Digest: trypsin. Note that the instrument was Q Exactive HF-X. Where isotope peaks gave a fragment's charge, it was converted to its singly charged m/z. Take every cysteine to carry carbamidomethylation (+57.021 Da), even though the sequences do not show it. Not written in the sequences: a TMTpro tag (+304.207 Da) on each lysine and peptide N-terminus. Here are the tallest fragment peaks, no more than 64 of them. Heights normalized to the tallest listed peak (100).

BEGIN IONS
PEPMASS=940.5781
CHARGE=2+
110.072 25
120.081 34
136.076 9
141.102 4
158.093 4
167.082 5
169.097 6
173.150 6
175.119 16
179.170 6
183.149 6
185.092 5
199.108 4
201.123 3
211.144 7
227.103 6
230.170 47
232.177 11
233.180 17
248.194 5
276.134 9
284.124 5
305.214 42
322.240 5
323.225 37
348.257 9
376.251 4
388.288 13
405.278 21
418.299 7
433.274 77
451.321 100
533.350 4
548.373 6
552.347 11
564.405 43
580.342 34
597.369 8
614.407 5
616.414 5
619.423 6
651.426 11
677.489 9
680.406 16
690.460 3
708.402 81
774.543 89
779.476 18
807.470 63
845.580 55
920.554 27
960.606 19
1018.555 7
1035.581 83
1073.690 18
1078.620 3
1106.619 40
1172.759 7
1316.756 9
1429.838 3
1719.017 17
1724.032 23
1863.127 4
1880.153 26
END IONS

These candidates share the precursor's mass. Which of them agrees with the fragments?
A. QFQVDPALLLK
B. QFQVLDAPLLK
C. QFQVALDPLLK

Option B.

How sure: 99%
Explained peaks: {"120.081": "F immonium", "141.102": "internal AP-CO", "169.097": "internal AP", "183.149": "internal PL-CO", "211.144": "internal PL", "276.134": "internal FQ", "284.124": "internal DAP", "305.214": "tag ion", "405.278": "a1", "433.274": "b1", "451.321": "y1", "552.347": "a2", "564.405": "y2", "580.342": "b2", "677.489": "y3", "680.406": "a3", "708.402": "b3", "774.543": "y4", "779.476": "a4", "807.470": "b4", "845.580": "y5", "920.554": "b5", "960.606": "y6", "1018.555": "b6-NH3", "1035.581": "b6", "1073.690": "y7", "1078.620": "a7", "1106.619": "b7", "1172.759": "y8", "1316.756": "b9", "1429.838": "b10", "1880.153": "prec"}